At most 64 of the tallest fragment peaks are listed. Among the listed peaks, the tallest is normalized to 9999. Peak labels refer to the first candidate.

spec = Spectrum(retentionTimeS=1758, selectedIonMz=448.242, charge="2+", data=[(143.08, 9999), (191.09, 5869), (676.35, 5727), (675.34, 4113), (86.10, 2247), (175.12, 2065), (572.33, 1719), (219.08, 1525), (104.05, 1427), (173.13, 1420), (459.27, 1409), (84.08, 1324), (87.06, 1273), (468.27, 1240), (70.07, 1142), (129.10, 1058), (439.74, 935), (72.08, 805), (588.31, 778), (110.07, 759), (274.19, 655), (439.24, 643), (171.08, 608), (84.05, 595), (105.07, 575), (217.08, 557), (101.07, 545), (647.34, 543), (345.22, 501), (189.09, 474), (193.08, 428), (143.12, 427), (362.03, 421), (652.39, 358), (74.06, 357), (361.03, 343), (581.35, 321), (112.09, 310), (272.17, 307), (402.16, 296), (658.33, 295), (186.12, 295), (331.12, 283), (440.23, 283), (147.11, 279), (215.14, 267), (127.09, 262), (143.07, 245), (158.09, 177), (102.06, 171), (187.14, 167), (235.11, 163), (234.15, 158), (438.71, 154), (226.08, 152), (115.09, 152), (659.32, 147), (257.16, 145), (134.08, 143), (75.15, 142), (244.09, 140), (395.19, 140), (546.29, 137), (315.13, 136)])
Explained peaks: y_1 (175.12) | y_2 (274.19) | y_4 (468.27) | y_5 (581.35) | y_6 (652.39) | b_2 (244.09) | b_3 (315.13) | y_1-NH3 (158.09) | y_2-NH3 (257.16) | b_2-H2O (226.08) | a_1 (101.07) | precursor-H2O²⁺ (439.24) | Imm-V (72.08) | Imm-Q-NH3 (84.05) | Imm-L/I (86.10) | Imm-H (110.07) | Imm-R-NH3 (112.09)
Interpretation: QDALGHVR, secure, 99%
Chemical formula: C37H62N14O12; Theoretical neutral mass: 894.4672 Da; Share of listed intensity explained: 19%; Cleavages seen: 5 of 7; From protein: 1-acyl-sn-glycerol-3-phosphate acyltransferase epsilon (Agpat5, Q9D1E8)
Apparently also in the isolation window: SMSENAVR, charge 2, m/z 447.21; its peaks: b_2 (219.08) | y_3 (345.22) | y_4 (459.27) | y_5 (588.31) | y_6 (675.34)

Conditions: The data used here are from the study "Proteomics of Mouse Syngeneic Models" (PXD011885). Origin (species): Mus musculus. Ten commonly used mouse syngeneic tumor models were characterised by proteomics, alongside genomics and transcriptomics, to compare them with human tumors for immuno-oncology model selection. Cells grown in vitro and tumors grown in immunocompetent strain-matched mice were split into membrane-enriched and soluble fractions. These runs are membrane fractions, one per model. The protein sample was treated with trypsin for digestion. MS2 spectra: HCD, acquired on Q Exactive.